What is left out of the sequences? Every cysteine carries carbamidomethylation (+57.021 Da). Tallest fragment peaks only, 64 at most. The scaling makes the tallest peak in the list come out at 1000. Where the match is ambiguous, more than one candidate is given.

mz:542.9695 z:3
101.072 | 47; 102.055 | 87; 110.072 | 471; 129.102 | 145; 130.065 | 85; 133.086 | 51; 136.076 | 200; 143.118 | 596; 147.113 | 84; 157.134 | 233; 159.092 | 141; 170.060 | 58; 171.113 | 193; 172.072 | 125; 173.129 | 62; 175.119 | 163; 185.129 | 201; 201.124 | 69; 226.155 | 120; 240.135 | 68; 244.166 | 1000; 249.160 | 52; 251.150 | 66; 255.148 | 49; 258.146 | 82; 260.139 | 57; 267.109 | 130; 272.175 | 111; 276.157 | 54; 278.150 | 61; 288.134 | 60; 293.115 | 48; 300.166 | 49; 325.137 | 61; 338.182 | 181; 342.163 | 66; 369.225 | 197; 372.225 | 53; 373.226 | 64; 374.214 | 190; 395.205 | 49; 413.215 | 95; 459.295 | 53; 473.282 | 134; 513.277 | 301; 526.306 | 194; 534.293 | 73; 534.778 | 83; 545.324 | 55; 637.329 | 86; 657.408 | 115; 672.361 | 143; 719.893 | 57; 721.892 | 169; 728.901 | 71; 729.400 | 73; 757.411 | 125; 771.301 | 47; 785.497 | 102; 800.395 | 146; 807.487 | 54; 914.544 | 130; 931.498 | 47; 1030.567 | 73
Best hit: IAVGAARGLEYLHEK (confidence 0.99)
Mods: none | Theoretical neutral mass: 1625.8889 Da | Mass error: -1.4 ppm | Bonds covered: 8 of 14 | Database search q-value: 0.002
Matched peaks:
101.072 | 47 = unknown; 102.055 | 87 = immonium E; 110.072 | 471 = immonium H; 129.102 | 145 = y1-H2O; 130.065 | 85 = unknown; 133.086 | 51 = unknown; 136.076 | 200 = immonium Y; 143.118 | 596 = unknown; 147.113 | 84 = y1; 157.134 | 233 = a2; 159.092 | 141 = unknown; 170.060 | 58 = unknown; 171.113 | 193 = unknown; 172.072 | 125 = unknown; 173.129 | 62 = unknown; 175.119 | 163 = unknown; 185.129 | 201 = b2; 201.124 | 69 = unknown; 226.155 | 120 = unknown; 240.135 | 68 = unknown; 244.166 | 1000 = unknown; 249.160 | 52 = unknown; 251.150 | 66 = unknown; 255.148 | 49 = unknown; 258.146 | 82 = y2-H2O; 260.139 | 57 = unknown; 267.109 | 130 = unknown; 272.175 | 111 = unknown; 276.157 | 54 = y2; 278.150 | 61 = unknown; 288.134 | 60 = unknown; 293.115 | 48 = unknown; 300.166 | 49 = unknown; 325.137 | 61 = unknown; 338.182 | 181 = unknown; 342.163 | 66 = unknown; 369.225 | 197 = unknown; 372.225 | 53 = unknown; 373.226 | 64 = unknown; 374.214 | 190 = unknown; 395.205 | 49 = y3-H2O; 413.215 | 95 = y3; 459.295 | 53 = unknown; 473.282 | 134 = unknown; 513.277 | 301 = unknown; 526.306 | 194 = y4; 534.293 | 73 = unknown; 534.778 | 83 = unknown; 545.324 | 55 = unknown; 637.329 | 86 = unknown; 657.408 | 115 = unknown; 672.361 | 143 = y12^2; 719.893 | 57 = unknown; 721.892 | 169 = y13^2; 728.901 | 71 = unknown; 729.400 | 73 = unknown; 757.411 | 125 = y14^2; 771.301 | 47 = unknown; 785.497 | 102 = unknown; 800.395 | 146 = y6-H2O; 807.487 | 54 = unknown; 914.544 | 130 = unknown; 931.498 | 47 = y7; 1030.567 | 73 = unknown

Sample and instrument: The protein sample was treated with trypsin for digestion. The spectra come from Q Exactive HF, and fragmentation was by HCD.